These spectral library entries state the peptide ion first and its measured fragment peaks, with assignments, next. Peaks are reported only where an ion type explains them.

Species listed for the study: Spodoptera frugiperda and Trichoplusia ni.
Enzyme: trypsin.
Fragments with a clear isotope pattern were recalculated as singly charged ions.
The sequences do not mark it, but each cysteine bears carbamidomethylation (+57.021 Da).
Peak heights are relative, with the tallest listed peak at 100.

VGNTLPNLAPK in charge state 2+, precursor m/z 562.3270
- {129.102, 3} <a2>
- {147.112, 3} <y1>
- {157.096, 6} <b2>
- {183.150, 24} <internal LP-CO>
- {197.128, 2} <internal TL-H2O>
- {211.144, 27} <internal LP>
- {212.103, 3} <internal PN>
- {215.140, 2} <internal TL>
- {216.098, 6} <internal NT>
- {226.156, 2} <y2-H2O>
- {244.165, 20} <y2>
- {255.109, 6} <internal GNT-H2O>
- {271.139, 7} <b3>
- {273.119, 9} <internal GNT>
- {315.203, 7} <y3>
- {325.189, 11} <internal LPN>
- {354.178, 3} <b4-H2O>
- {372.188, 6} <b4>
- {396.225, 14} <internal PNLA>
- {467.263, 6} <b5-H2O>
- {639.382, 100} <y6>
- {752.465, 18} <y7>
- {853.517, 9} <y8>
- {967.553, 5} <y9>
- {1007.542, 5} <y10-NH3>
- {1024.578, 16} <y10>
Conf.: firm

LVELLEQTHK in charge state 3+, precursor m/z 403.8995
- {129.102, 20} <y1-H2O>
- {130.086, 9} <y1-NH3>
- {147.113, 18} <y1>
- {185.166, 100} <a2>
- {201.124, 53} <internal VE-CO>
- {213.160, 21} <b2>
- {215.139, 65} <internal EL-CO>
- {229.119, 58} <internal VE>
- {243.134, 14} <internal EL>
- {284.172, 46} <y2>
- {342.204, 15} <b3>
- {385.217, 23} <y3>
- {513.279, 19} <y4>
- {624.311, 21} <y5-H2O>
- {642.323, 87} <y5>
- {755.408, 87} <y6>
- {868.492, 47} <y7>
Conf.: firm

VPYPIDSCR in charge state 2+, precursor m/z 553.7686
- {136.076, 20} <Imm-Y>
- {169.134, 9} <a2>
- {197.129, 15} <b2>
- {233.128, 19} <internal PY-CO>
- {261.123, 13} <internal PY>
- {360.195, 3} <b3>
- {422.185, 9} <y3>
- {455.713, 3} <y7 2+>
- {537.211, 8} <y4>
- {747.347, 100} <y6>
- {910.406, 31} <y7>
- {1007.461, 7} <y8>
Conf.: firm

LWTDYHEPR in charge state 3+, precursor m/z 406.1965
- {136.076, 19} <Imm-Y>
- {159.092, 39} <Imm-W>
- {175.119, 10} <y1>
- {217.082, 8} <internal TD>
- {255.147, 2} <y2-NH3>
- {267.108, 3} <internal HE>
- {272.172, 100} <y2>
- {301.130, 9} <internal YH>
- {342.659, 3} <y5-NH3 2+>
- {401.215, 23} <b3>
- {408.688, 4} <b6 2+>
- {450.201, 3} <y7-H2O 2+>
- {538.274, 68} <y4>
- {701.337, 67} <y5>
- {816.360, 31} <b6>
- {917.410, 51} <y7>
- {1086.465, 19} <y8-NH3>
Conf.: firm